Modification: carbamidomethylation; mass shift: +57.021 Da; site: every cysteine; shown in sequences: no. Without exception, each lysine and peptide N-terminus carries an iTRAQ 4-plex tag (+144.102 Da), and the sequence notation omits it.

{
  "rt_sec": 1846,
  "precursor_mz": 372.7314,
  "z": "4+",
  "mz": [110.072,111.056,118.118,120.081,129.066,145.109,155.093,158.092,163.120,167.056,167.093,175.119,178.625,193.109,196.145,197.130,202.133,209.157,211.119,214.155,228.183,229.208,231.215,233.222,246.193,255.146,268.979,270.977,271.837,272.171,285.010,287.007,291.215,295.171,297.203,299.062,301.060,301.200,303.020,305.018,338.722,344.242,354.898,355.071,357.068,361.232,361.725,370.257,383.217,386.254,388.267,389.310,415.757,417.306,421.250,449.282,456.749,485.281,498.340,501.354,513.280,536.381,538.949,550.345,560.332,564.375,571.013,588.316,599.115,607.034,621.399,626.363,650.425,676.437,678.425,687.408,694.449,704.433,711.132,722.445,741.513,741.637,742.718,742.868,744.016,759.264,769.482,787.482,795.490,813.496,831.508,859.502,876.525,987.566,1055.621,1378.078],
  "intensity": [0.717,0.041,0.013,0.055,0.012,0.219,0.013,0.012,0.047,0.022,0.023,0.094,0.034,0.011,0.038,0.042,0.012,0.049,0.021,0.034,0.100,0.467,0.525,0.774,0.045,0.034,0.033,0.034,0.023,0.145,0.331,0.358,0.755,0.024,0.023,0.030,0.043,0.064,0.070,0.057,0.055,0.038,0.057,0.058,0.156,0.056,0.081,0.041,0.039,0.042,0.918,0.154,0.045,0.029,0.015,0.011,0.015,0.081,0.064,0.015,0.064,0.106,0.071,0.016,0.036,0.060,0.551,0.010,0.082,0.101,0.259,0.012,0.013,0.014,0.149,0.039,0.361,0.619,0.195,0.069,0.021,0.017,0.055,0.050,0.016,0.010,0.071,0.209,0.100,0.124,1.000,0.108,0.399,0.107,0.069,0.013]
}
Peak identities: 291.215 is y1+ +K | 388.267 is y2+ +P | 501.354 is y3+ +L | 417.306 is b1+ +K | 209.157 is b1++ | 564.375 is b2+ +F | 621.399 is b3+ +G | 722.445 is b4+ +T | 361.725 is b4++ | 859.502 is b5+ +H | 987.566 is b6+ +Q | 370.257 is y2-H2O+ | 704.433 is b4-H2O+ | 421.250 is b5-H2O++ | 485.281 is b6-H2O++ | 389.310 is a1+ | 536.381 is a2+ | 694.449 is a4+ | 831.508 is a5+ | 110.072 is immonium H | 120.081 is immonium F | 145.109 is cleaved tag
Call: KFGTHQLPK
Conf.: 0.99
Monoisotopic mass: 1486.8986 Da
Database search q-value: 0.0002
Measured neutral mass: 1486.896 Da

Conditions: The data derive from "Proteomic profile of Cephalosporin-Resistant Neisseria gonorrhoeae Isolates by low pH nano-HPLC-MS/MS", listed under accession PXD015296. The material is from Neisseria gonorrhoeae. Sample conditions: material: cells; medium: GC agar; time: 20 h growth; extract: whole-cell lysate, tryptic peptides; itraq channels: reference strain ATCC 49226 (114) and three cephalosporin-resistant clinical isolates (115, 116, 117). The proteins had been digested by trypsin. Data were collected on Q Exactive.